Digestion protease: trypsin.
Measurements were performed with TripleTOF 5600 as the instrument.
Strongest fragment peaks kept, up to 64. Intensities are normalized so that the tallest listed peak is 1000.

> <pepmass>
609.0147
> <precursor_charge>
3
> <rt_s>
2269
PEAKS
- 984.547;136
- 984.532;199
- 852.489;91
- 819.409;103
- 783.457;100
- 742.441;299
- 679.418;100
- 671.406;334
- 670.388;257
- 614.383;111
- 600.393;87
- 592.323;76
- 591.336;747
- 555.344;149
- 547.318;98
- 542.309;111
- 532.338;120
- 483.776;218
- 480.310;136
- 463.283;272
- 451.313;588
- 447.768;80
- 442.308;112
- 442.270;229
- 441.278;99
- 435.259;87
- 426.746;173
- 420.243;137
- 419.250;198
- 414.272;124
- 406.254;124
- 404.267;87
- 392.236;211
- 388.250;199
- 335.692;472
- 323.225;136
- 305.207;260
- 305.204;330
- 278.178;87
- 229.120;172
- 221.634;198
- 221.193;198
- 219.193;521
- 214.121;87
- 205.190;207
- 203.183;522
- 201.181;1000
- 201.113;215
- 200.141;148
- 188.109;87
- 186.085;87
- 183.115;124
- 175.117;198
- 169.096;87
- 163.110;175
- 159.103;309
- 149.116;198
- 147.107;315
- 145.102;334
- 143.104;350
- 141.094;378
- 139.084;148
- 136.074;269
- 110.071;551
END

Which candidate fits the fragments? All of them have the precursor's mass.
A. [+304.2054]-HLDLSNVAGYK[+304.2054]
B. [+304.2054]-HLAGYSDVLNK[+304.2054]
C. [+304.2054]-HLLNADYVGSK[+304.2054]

It is A, [+304.2054]-HLDLSNVAGYK[+304.2054]. Totals of matched b and y ions: 12 for A, 3 for B and 3 for C.

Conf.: confident
Peak labels: 110.07 is imm. H; 136.07 is imm. Y; 278.18 is b2(2+); 335.69 is b3(2+); 392.24 is b4(2+); 414.27 is a1; 426.75 is b5-H2O(2+); 442.27 is b1; 451.31 is y1; 483.78 is b6-H2O(2+); 542.31 is b7(2+); 614.38 is y2; 670.39 is b3; 671.41 is y3; 742.44 is y4; 783.46 is b4; 852.49 is b5-H2O; 984.55 is b6